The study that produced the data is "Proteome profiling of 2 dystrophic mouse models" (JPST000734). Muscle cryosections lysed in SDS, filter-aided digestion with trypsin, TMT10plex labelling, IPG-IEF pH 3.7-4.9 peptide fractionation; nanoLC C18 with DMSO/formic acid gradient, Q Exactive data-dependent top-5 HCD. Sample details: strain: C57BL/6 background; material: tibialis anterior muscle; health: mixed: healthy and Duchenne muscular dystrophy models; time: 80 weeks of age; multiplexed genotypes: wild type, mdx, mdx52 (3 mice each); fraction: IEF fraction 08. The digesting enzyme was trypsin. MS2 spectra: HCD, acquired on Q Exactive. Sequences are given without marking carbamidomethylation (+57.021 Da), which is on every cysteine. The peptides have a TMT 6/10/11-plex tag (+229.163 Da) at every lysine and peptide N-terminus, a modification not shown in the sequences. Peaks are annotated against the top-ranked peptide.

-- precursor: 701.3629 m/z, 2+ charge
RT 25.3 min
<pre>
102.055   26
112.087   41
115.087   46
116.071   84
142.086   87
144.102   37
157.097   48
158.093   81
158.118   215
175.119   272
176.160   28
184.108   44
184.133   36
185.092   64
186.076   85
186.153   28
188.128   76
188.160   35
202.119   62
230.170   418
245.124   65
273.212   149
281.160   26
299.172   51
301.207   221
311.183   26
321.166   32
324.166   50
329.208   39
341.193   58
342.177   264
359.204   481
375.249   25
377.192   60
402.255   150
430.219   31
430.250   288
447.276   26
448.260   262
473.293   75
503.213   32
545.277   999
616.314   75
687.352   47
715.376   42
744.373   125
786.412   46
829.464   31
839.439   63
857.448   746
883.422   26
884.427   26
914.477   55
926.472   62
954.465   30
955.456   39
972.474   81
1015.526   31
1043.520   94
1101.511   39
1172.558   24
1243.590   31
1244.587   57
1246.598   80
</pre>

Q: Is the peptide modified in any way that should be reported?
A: Yes, this peptide carries deamidation on N3.

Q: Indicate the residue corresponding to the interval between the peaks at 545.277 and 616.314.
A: The gap amounts to 71.037; the matching residue is alanine (A) at residue mass 71.037.

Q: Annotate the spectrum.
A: 175.119 is y1; 359.204 is y3; 715.376 is y7; 786.412 is y8; 972.474 is y10; 1101.511 is y11; 301.207 is b1; 430.250 is b2; 545.277 is b3; 616.314 is b4; 687.352 is b5; 744.373 is b6; 914.477 is b8; 1043.520 is b9; 158.093 is y1-NH3; 245.124 is y2-NH3; 341.193 is y3-H2O; 342.177 is y3-NH3; 321.166 is y6-NH3^2+; 954.465 is y10-H2O; 955.456 is y10-NH3; 839.439 is b7-H2O; 273.212 is a1; 402.255 is a2; 1015.526 is a9; 157.097 is int PS-CO; 185.092 is int PS; 299.172 is int AGIG; 102.055 is immonium E; 112.087 is immonium R-NH3; 230.170 is tag ion

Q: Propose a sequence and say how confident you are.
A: AEN(deam)AAGIGEPSR
Estimated confidence: 0.98
Alternatives: none

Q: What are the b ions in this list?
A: b1, b2, b3, b4, b5, b6, b8 and b9.

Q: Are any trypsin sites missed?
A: It has none.